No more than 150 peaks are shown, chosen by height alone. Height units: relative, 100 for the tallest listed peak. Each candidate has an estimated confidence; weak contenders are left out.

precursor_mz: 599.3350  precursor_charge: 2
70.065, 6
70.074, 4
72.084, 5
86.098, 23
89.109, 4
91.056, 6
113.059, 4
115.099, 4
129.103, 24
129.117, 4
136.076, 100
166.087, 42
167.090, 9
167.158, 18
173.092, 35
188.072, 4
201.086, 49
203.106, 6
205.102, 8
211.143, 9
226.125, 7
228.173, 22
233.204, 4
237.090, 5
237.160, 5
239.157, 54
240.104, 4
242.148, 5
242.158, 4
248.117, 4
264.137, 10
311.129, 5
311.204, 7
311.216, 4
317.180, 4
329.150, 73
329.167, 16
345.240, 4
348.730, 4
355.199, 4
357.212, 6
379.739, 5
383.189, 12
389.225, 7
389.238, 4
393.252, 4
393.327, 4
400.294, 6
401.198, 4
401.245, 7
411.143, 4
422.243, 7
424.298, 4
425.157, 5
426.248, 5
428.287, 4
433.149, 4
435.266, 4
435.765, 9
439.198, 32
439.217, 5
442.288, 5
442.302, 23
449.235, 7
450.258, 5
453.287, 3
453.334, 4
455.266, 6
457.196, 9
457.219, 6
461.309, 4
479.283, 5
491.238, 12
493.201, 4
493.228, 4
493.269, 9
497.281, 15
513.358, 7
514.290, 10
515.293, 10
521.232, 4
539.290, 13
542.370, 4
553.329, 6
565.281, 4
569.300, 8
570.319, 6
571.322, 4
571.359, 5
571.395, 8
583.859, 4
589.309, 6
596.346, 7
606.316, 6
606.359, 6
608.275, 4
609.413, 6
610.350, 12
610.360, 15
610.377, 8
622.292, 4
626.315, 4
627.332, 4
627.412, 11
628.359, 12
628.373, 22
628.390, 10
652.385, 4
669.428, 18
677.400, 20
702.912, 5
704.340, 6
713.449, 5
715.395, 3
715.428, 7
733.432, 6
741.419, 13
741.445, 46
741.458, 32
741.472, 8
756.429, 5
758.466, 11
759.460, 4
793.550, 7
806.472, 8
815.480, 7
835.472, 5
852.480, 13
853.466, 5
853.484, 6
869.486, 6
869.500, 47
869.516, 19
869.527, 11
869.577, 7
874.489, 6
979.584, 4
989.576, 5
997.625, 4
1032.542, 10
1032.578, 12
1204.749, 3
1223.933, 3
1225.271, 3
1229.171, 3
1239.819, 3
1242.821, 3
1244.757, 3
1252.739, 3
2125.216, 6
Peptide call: AEVKSLIQYF
Confidence: near certain
Precursor mass error: +9.4 ppm | Explained intensity: 38% | Cleavages seen: 6 of 9 | Measured neutral mass: 1196.655 Da | Stretches of unproven order: A1-E2, V3-S5
Fragment annotation: 72.084 (imm. V) | 86.098 (imm. L/I) | 136.076 (imm. Y) | 166.087 (y1) | 167.090 (y1 isotope) | 173.092 (a2) | 201.086 (b2) | 329.150 (y2) | 357.212 (internal-EVK) | 426.248 (b8-H2O++) | 428.287 (internal-VKSL) | 435.266 (b8++) | 439.198 (y3-H2O) | 442.302 (internal-KSLI) | 457.219 (y3) | 497.281 (b5-H2O) | 515.293 (b5) | 610.360 (b6-H2O) | 628.373 (b6) | 741.445 (b7) | 852.480 (b8-NH3) | 853.484 (b8-NH3 isotope) | 869.516 (b8) | 979.584 (y8-H2O) | 1032.578 (b9)

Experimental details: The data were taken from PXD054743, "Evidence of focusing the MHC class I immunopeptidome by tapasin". Derived from Homo sapiens. Recorded for this sample: strain: LCL 721.220; material: B-lymphoblast cell line; genotype: HLA-B*44:02 with tapasin; extract: MHC class I immunoaffinity purified peptides, acid eluted; fraction: 5. No digest: the peptides were measured without adding a protease. Measurements were performed with TripleTOF 5600 as the instrument.